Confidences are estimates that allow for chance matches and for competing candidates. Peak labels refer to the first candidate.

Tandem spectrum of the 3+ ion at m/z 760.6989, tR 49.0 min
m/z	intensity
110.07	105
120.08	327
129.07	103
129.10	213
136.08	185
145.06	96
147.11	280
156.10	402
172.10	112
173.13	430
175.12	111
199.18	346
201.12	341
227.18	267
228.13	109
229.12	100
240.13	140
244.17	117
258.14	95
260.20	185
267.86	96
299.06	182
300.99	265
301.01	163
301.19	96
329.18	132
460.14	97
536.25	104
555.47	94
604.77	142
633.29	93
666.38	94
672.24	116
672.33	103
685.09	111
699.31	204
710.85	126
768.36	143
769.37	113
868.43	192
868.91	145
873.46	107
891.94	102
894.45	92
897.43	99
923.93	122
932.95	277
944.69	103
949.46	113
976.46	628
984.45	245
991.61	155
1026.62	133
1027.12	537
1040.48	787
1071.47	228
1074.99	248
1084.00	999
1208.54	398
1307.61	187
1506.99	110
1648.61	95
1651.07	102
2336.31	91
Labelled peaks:
175.12 → y1 +R
536.25 → y4 +TME
699.31 → y5 +Y
984.45 → y8 +GLD
1071.47 → y9 +S
1208.54 → y10 +H
604.77 → y10++
1307.61 → y11 +V
710.85 → y12++ +I
768.36 → y13++ +D
868.43 → y14++ +K(+72.02)
932.95 → y15++ +E
976.46 → y16++ +S
1040.48 → y18++ +GA
1084.00 → y19++ +S
201.12 → b2 +IS
258.14 → b3 +G
329.18 → b4 +A
923.93 → y15-H2O++
1074.99 → y19-H2O++
240.13 → b3-H2O
173.13 → a2
301.19 → a4
129.07 → int GA
145.06 → int SG
229.12 → int DI
110.07 → immonium H
136.08 → immonium Y
Best match: ISGASEK(+72.02)DIVHSGLDYTMER
Certainty: 90%
Mods: lactylation on K7; Error: +0.4 ppm; Intensity explained: 54%; Measured neutral mass: 2279.075 Da; Residues whose order the peaks leave open: G13-D15, T17-E19

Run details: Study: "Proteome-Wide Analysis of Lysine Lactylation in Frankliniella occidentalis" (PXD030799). The sample under study is from Frankliniella sp. BIOUG14947-G11. Sample conditions: material: whole insect; extract: anti-lactyllysine immunoaffinity enrichment. Protein cleavage by trypsin. The fragmentation method was HCD, and the measurements were made on Q Exactive HF.